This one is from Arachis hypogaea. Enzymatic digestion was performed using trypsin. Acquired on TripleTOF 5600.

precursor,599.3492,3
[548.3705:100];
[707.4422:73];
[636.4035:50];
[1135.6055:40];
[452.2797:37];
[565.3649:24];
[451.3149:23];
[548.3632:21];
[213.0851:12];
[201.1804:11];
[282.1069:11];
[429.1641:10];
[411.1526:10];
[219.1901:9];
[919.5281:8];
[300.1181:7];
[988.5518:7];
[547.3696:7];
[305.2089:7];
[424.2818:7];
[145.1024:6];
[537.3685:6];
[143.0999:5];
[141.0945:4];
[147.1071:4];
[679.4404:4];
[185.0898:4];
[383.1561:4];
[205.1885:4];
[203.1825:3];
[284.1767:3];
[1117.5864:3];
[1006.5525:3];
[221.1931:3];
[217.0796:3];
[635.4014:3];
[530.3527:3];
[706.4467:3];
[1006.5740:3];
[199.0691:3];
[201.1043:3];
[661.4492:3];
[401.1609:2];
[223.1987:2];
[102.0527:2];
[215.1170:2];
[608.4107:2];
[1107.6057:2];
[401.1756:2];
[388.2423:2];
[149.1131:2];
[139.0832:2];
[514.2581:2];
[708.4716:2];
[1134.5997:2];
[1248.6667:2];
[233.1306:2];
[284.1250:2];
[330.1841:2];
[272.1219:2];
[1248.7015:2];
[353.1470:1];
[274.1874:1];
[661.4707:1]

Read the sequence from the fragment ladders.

From precursor m/z 599.3492 and charge 3+, the neutral mass comes to 1795.026 Da.

y series | from C-terminus | start H2O + H+ (19.018):
y1 451.3149: +432.2971 = K(+304.21)
y2 548.3705: +97.0556 = P
y3 661.4492: +113.0787 = L/I
How far from the last y ion to MH+? 1134.58 = an unassigned stretch

b series (read from the N-terminus; start 1.007, a proton):
b1 452.2797: +451.2724 = F with the terminal +304.21
b2 565.3649: +113.0852 = L/I
b3 636.4035: +71.0386 = A
b4 707.4422: +71.0387 = A
b6 919.5281: +212.0859 = tentatively D + P, order unknown
b7 1006.5525: +87.0244 = S
b8 1135.6055: +129.0530 = E
Remaining mass between the last b ion and MH+ - H2O: 642.42 = an unassigned stretch

The steps fix (itraq8)-FLAA(212.0859 Da)SELPK(itraq8), where a mass stands for residues that they leave open. Any L could be I.

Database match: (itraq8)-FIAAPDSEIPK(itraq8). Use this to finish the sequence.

PD weighs 212.080, for the gap of 212.0859.
The peptide's calculated mass is 1795.034 Da.

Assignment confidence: firm
Peak identities: {"548.3705": "y2", "707.4422": "b4", "636.4035": "b3", "1135.6055": "b8", "452.2797": "b1", "565.3649": "b2", "451.3149": "y1", "213.0851": "int PD", "282.1069": "int PDS-18", "429.1641": "int PDSE", "919.5281": "b6", "300.1181": "int PDS", "988.5518": "b7-18", "424.2818": "a1", "537.3685": "a2", "679.4404": "a4", "1117.5864": "b8-18", "1006.5525": "b7", "217.0796": "int SE", "199.0691": "int SE-18", "661.4492": "y3", "608.4107": "a3", "1107.6057": "a8", "1248.6667": "b9", "284.1250": "int APD"}